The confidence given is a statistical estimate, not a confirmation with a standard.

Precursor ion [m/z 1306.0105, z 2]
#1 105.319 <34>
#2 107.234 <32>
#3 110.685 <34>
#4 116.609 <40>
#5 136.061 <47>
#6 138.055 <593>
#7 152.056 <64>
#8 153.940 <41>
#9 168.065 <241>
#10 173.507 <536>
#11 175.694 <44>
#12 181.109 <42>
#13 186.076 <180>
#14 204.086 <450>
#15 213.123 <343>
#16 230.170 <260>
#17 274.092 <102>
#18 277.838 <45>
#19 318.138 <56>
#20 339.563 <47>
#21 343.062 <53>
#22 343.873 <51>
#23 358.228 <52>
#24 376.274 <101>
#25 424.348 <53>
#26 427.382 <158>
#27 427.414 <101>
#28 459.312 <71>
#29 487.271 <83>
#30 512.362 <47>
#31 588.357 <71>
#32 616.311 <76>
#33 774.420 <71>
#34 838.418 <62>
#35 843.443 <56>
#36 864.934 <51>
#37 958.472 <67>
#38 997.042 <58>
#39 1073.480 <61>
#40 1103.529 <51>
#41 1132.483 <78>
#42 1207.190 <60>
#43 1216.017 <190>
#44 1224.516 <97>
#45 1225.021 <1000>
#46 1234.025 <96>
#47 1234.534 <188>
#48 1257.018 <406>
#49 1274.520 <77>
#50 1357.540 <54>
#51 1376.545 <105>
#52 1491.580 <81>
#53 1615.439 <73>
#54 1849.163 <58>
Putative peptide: [TMT6plex]-GAEEEEEEEDDDS[Phospho]GEEM[Oxidation]K[TMT6plex]
Confidence: 0.90
Chemical formula: C94[13C]8H158N21[15N]2O52PS; Calculated monoisotopic mass: 2610.0094 Da; Matched intensity: 21%; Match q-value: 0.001; Protein match: Dematin (DMTN, Q08495); Organism: Homo sapiens; Order not fixed by the main ion series: G1-A2, E9-D10, D12-S13, G14-M17
Assignments: y1 = 376.274 | y5 = 838.418 | b2 = 358.228 | b3 = 487.271 | b4 = 616.311 | b8 = 1132.483 | b10 = 1376.545 | b11 = 1491.580 | y2-CH4SO = 459.312 | y3-CH4SO = 588.357 | y5-CH4SO = 774.420 | precursor-H3PO4++ = 1257.018 | whole tag = 230.170

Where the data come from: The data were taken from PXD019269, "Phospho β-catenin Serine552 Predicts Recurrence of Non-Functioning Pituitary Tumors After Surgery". The sample was sourced from Homo sapiens. Sample details: material: pituitary tumour tissue; clinical group: non-functioning pituitary tumour; extract: TiO2 phosphopeptide enrichment; tmt channels: non-invasive/non-recurrent (126), invasive (127, 129), recurrent (130); fraction: bRPLC fraction 8. The proteins underwent trypsin digestion. MS/MS on LTQ Orbitrap, fragmentation by HCD.